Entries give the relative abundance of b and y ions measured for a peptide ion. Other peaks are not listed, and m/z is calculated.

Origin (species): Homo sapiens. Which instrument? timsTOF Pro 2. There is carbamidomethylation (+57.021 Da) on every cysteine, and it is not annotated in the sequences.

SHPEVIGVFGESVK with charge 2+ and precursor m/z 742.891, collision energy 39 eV
```
[225.098] 45 = b2
[451.194] 32 = b4
[462.256] 6 = y4
[519.277] 70 = y5
[550.262] 37 = b5
[663.346] 100 = b6
[666.346] 63 = y6
[720.367] 7 = b7
[765.414] 40 = y7
[819.436] 59 = b8
[822.436] 44 = y8
[935.520] 24 = y9
[966.504] 28 = b9
[1023.526] 27 = b10
[1034.588] 43 = y10
[1163.631] 20 = y11
[1239.600] 16 = b12
[1260.683] 66 = y12
[1338.669] 34 = b13
```

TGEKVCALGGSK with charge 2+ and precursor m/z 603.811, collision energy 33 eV
```
[348.188] 67 = y4
[416.214] 17 = b4
[515.282] 45 = b5
[532.309] 50 = y6
[675.313] 62 = b6
[692.340] 86 = y7
[746.350] 26 = b7
[791.408] 100 = y8
[859.434] 62 = b8
[916.456] 63 = b9
[919.503] 54 = y9
[973.477] 44 = b10
[1060.509] 38 = b11
```

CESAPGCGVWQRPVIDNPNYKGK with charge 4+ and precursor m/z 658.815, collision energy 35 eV
```
[290.081] 97 = b2
[332.229] 41 = y3
[353.698] 100 = y6^2
[377.113] 42 = b3
[448.150] 38 = b4
[495.293] 33 = y4
[602.224] 62 = b6
[609.336] 58 = y5
[700.886] 54 = y12^2
[706.388] 81 = y6
[762.255] 63 = b7
[764.915] 65 = y13^2
[819.276] 38 = b8
[820.431] 32 = y7
[857.955] 38 = y14^2
[918.344] 13 = b9
[935.458] 42 = y8
[936.000] 40 = y16^2
[1044.526] 65 = y18^2
[1048.542] 54 = y9
[1093.052] 71 = y19^2
[1244.663] 39 = y11
[1400.765] 46 = y12
```

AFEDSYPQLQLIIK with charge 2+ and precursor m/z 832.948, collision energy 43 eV
```
[219.113] 100 = b2
[260.197] 40 = y2
[463.182] 42 = b4
[550.214] 32 = b5
[614.424] 38 = y5
[713.278] 48 = b6
[727.508] 63 = y6
[855.566] 20 = y7
[952.619] 49 = y8
[1115.682] 46 = y9
[1179.532] 42 = b10
[1202.714] 49 = y10
[1317.741] 45 = y11
[1405.700] 48 = b12
[1446.784] 9 = y12
```

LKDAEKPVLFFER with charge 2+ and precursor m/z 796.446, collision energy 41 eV
```
[428.250] 92 = b4
[451.230] 52 = y3
[557.293] 37 = b5
[685.388] 59 = b6
[711.382] 63 = y5
[810.451] 42 = y6
[907.504] 42 = y7
[994.593] 57 = b9
[1035.599] 48 = y8
[1164.641] 100 = y9
[1235.678] 26 = y10
[1288.730] 30 = b11
```